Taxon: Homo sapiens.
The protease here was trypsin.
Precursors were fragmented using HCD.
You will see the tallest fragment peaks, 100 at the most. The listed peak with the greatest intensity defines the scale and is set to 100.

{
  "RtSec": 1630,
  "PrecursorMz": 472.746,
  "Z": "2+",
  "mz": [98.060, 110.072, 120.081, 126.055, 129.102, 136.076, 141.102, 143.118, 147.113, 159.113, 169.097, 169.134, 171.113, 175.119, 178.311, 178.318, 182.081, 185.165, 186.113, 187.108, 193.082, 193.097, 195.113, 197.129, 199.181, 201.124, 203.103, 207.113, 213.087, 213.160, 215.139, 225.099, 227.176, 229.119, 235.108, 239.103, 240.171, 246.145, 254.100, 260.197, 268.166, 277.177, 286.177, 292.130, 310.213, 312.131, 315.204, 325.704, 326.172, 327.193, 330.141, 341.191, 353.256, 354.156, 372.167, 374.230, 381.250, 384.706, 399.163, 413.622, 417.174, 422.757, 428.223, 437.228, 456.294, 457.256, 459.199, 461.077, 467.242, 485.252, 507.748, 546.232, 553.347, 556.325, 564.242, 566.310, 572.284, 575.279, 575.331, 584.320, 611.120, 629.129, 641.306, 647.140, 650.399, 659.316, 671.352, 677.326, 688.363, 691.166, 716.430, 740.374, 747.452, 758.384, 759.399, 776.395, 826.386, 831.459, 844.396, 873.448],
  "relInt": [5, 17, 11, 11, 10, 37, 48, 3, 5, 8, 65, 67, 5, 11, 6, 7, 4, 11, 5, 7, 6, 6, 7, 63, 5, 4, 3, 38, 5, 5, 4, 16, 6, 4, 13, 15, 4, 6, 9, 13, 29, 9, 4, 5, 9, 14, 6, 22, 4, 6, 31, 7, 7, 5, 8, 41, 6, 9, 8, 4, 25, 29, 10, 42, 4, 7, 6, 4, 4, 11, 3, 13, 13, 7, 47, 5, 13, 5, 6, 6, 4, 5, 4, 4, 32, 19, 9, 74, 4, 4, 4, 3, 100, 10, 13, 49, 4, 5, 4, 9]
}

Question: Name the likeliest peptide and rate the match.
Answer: APVIFSHSS [99%]

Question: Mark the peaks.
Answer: 110.07 = Imm-H, 120.08 = Imm-F, 141.10 = a2, 169.10 = b2, 193.08 = y2, 240.17 = a3, 268.17 = b3, 310.21 = internal PVI, 312.13 = y3-H2O, 330.14 = y3, 353.26 = a4, 354.16 = internal FSH-H2O, 372.17 = internal FSH, 381.25 = b4, 399.16 = y4-H2O, 417.17 = y4, 428.22 = y8-H2O^2+, 437.23 = y8^2+, 459.20 = internal FSHS, 485.25 = internal IFSH, 546.23 = y5-H2O, 564.24 = y5, 659.32 = y6-H2O, 677.33 = y6, 758.38 = y7-H2O, 776.40 = y7, 873.45 = y8

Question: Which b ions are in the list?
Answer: b2, b3 and b4.

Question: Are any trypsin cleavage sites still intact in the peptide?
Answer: It has none.

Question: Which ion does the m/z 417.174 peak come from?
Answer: m/z 417.174 = y4; the last 4 residues (SHSS), charge 1+.